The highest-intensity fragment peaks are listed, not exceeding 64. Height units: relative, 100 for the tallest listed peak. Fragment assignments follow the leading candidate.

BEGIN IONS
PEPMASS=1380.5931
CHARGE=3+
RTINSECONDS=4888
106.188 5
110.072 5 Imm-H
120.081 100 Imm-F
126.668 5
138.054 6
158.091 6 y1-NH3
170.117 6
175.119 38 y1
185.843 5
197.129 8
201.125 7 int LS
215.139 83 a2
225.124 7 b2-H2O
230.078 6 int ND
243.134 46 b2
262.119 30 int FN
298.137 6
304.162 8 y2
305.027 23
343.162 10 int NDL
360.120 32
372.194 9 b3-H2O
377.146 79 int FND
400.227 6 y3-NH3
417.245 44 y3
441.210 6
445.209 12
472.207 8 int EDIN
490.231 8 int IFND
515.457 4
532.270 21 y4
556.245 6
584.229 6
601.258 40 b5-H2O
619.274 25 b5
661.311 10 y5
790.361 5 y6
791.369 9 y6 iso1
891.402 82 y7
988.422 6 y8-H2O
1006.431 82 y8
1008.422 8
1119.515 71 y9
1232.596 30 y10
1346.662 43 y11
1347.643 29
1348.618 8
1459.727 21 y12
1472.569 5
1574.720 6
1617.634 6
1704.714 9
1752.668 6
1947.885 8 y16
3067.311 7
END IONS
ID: EIFNDLSSSSEDEDETQHQDEEDINIIDTEEDLER as its M+1 isotope, probability 0.90
Modifications: none
Elemental formula: C168H256N44O78
Calculated mass: 4137.7418 Da
Order not fixed by the main ion series: E1-I2, F3-D5, L6-Q19, D20-D23

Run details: Origin (species): Homo sapiens. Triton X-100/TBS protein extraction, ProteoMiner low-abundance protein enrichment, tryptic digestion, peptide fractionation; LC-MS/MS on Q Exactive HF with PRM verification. Recorded for this sample: material: kidney tissue; method: LC-MS/MS, Q Exactive HF. The digest was prepared with trypsin. Peptide fragmentation: HCD.